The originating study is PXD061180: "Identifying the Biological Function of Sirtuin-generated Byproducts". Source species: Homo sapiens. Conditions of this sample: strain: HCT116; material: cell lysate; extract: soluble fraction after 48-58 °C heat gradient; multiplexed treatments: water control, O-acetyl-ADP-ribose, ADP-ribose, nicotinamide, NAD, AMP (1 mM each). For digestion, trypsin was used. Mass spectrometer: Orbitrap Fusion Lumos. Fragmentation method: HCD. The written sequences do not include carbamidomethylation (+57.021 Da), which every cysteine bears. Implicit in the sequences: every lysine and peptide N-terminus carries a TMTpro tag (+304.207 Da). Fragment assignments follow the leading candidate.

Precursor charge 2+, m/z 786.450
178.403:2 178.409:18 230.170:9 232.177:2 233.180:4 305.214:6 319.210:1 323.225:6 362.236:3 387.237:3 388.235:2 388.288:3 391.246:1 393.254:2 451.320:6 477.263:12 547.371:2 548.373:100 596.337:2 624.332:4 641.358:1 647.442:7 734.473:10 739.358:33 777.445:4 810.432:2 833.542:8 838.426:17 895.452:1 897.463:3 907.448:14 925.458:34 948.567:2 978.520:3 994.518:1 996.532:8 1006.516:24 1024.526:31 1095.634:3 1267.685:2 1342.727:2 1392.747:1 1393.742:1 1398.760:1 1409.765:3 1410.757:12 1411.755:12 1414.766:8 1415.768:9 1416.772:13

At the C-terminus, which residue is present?
Residue: lysine (K).

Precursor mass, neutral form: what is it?
Using (m/z − 1.00728) × 2, the mass is 1570.885 Da.

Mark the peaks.
  305.214 intact tag
  362.236 b1
  451.320 y1
  477.263 b2
  548.373 y2
  596.337 a3
  624.332 b3
  647.442 y3
  734.473 y4
  739.358 b4
  777.445 precursor-H2O^2
  810.432 a5
  833.542 y5
  838.426 b5
  897.463 a6
  907.448 b6-H2O
  925.458 b6
  948.567 y6
  996.532 a7
  1006.516 b7-H2O
  1024.526 b7
  1095.634 y7

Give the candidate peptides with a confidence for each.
{"GDFDVSVPK": "99%"}

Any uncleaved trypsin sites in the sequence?
There are none.

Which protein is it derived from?
Neuroblast differentiation-associated protein AHNAK (AHNAK, Q09666), residues 4865 to 4873.

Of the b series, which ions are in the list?
b1, b2, b3, b4, b5, b6 and b7.

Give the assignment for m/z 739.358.
The peak at m/z 739.358 belongs to b4, i.e. the first 4 residues (GDFD), charge 1+.